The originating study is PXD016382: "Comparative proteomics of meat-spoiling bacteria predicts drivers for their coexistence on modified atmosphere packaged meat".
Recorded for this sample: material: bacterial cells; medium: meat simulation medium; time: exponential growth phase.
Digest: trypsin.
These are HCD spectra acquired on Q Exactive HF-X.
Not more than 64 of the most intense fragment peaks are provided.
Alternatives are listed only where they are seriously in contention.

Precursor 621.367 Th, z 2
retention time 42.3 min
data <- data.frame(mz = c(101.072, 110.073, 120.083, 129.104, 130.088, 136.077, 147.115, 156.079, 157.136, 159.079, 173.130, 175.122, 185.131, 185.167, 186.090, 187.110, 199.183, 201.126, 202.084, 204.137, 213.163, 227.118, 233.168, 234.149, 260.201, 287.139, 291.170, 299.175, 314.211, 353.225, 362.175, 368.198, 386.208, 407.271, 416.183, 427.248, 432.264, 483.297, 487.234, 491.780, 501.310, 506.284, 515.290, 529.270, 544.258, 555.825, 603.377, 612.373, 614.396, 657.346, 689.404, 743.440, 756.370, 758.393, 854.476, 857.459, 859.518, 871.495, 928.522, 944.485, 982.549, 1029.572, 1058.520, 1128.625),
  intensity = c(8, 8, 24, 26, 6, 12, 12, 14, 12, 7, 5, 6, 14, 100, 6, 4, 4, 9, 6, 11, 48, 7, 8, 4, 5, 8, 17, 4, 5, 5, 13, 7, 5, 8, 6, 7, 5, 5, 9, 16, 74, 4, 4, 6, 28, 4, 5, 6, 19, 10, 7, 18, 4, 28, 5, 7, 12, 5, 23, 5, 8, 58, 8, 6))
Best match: IVTGQELPLSGK
Estimated confidence: 99%
Elemental formula: C55H96N14O18 | Matched intensity: 61% | Backbone bonds with an ion: 9 of 11 | Neutral mass: 1240.719 Da | Order not shown by the fragments: I1-V2, P8-L9
Fragment assignments:
101.072 → imm. Q
129.104 → y1-H2O
130.088 → y1-NH3
147.115 → y1
159.079 → internal TG
173.130 → internal VT-CO
185.167 → a2
186.090 → internal GQ
187.110 → y2-NH3
201.126 → internal VT
204.137 → y2
213.163 → b2
287.139 → internal TGQ
291.170 → y3
314.211 → b3
353.225 → b4-H2O
386.208 → internal VTGQ
416.183 → internal TGQE
427.248 → y8-H2O++
483.297 → y5-H2O
501.310 → y5
506.284 → y10-H2O++
515.290 → y10++
614.396 → y6
743.440 → y7
854.476 → y8-NH3
871.495 → y8
928.522 → y9
1029.572 → y10